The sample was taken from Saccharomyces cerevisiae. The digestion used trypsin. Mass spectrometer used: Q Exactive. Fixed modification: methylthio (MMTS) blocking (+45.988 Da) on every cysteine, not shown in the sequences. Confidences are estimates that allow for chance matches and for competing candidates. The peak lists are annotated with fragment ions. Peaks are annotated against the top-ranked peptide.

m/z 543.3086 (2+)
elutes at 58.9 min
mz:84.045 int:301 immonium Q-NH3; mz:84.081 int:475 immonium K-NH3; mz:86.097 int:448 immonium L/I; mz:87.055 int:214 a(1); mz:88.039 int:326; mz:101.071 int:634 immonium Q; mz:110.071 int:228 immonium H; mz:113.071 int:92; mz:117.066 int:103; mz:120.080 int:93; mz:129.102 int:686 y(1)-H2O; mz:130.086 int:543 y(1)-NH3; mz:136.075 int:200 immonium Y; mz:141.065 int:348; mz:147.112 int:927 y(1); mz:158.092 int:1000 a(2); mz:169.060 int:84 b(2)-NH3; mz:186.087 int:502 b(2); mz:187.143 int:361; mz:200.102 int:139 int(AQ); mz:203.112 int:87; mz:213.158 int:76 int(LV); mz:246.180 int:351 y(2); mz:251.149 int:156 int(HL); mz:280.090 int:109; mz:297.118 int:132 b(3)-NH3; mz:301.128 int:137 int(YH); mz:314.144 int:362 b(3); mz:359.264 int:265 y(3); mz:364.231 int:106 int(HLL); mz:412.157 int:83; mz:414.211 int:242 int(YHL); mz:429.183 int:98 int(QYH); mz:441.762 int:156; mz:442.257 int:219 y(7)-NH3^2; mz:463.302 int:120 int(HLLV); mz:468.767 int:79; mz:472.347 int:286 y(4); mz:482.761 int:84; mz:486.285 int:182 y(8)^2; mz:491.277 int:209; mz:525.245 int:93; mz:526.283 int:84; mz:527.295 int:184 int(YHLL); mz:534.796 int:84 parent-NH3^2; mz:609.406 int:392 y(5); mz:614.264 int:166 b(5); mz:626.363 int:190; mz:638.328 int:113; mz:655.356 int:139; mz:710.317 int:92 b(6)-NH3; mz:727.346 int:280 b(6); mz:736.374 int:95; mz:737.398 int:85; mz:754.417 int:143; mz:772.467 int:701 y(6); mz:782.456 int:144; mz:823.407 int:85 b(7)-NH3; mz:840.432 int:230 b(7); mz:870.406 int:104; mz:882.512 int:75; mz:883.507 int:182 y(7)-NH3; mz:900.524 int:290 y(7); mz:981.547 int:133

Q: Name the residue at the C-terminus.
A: K, that is, lysine.

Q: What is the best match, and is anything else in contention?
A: NAQYHLLVK
Certainty: 0.99
Alternative assignments: n/a

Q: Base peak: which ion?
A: The peak at m/z 158.092 is assigned to a(2), which represents the first 2 residues (NA), charge 1+, minus CO.

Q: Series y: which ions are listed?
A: y1, y2, y3, y4, y5, y6, y7 and y8.

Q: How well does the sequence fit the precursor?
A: The error is -0.3 ppm, given a calculated m/z of 543.3087.